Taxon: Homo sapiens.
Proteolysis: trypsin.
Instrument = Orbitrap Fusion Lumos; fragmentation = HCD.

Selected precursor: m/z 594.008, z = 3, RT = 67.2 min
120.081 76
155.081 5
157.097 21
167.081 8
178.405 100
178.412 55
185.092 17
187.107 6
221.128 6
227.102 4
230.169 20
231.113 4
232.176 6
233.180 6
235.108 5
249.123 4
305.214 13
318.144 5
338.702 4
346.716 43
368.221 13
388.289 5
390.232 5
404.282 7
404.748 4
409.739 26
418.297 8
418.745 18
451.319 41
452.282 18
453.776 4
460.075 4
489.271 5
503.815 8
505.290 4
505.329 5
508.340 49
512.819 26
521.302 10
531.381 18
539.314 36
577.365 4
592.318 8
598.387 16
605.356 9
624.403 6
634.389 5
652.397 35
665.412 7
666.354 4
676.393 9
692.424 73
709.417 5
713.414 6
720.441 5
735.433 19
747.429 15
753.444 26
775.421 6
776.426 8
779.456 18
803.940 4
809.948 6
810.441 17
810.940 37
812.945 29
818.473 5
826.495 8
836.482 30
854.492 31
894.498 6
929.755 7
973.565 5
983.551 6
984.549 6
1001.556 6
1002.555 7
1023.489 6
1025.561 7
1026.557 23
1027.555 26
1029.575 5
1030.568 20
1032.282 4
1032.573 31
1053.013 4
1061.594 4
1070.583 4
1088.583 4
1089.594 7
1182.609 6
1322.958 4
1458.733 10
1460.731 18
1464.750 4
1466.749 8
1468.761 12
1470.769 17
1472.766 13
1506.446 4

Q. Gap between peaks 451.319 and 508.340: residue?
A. They sit 57.021 apart, and that matches glycine (G) (residue mass 57.021).

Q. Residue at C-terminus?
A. K (lysine).

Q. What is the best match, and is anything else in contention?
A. [+304.2071]-FSLTTFSPSGK[+304.2071] (0.99)

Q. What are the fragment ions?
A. 451.319 is y1 | 508.340 is y2 | 692.424 is y4 | 346.716 is y4^2 | 779.456 is y5 | 390.232 is y5^2 | 452.282 is b1 | 539.314 is b2 | 652.397 is b3 | 753.444 is b4 | 854.492 is b5 | 1001.556 is b6 | 1088.583 is b7 | 577.365 is y3-H2O | 521.302 is b2-H2O | 634.389 is b3-H2O | 735.433 is b4-H2O | 836.482 is b5-H2O | 983.551 is b6-H2O | 1070.583 is b7-H2O | 624.403 is a3 | 826.495 is a5 | 973.565 is a6 | 120.081 is Imm-F | 305.214 is tag ion | 984.549 is b6-H2O+i | 1002.555 is b6+i